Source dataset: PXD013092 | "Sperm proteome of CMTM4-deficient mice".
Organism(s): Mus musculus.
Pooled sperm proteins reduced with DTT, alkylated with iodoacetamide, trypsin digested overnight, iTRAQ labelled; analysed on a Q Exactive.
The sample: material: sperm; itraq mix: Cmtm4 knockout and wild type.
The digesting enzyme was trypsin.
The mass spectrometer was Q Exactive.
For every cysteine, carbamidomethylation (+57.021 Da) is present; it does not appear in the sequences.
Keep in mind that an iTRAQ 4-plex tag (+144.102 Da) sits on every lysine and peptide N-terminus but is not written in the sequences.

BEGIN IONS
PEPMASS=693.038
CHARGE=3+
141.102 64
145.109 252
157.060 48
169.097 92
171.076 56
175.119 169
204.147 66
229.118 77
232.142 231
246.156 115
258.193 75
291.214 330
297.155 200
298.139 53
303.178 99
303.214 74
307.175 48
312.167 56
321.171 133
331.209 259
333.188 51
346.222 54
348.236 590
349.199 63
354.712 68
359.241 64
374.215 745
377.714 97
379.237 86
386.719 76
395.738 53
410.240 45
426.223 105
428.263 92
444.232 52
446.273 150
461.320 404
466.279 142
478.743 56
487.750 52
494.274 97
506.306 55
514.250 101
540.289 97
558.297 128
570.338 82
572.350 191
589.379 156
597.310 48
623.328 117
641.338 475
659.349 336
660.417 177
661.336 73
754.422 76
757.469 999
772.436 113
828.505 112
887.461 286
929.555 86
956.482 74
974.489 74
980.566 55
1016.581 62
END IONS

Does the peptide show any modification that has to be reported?
None to report.

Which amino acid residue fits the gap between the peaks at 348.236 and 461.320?
The spacing comes out at 113.084. That corresponds to leucine or isoleucine (L/I), residue mass 113.084.

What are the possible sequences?
SAAPSTLDSSSTAPAQLGK, probability 99%

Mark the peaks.
  291.21 y1
  348.24 y2
  461.32 y3
  589.38 y4
  660.42 y5
  757.47 y6
  379.24 y6^2
  828.51 y7
  929.56 y8
  1016.58 y9
  232.14 b1
  303.18 b2
  374.22 b3
  558.30 b5
  659.35 b6
  772.44 b7
  887.46 b8
  974.49 b9
  331.21 y2-NH3
  572.35 y4-NH3
  540.29 b5-H2O
  641.34 b6-H2O
  754.42 b7-H2O
  956.48 b9-H2O
  204.15 a1
  346.22 a3
  141.10 int. AP-CO
  169.10 int. AP
  229.12 int. LD
  297.16 int. PAQ
  410.24 int. PAQL
  514.25 int. PSTLD
  145.11 cleaved tag

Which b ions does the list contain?
b1, b2, b3, b5, b6, b7, b8 and b9.

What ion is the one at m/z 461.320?
Assignment for m/z 461.320: y3, i.e. the last 3 residues (LGK), charge 1+.

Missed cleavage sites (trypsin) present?
Zero.

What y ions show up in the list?
y1, y2, y3, y4, y5, y6, y7, y8 and y9.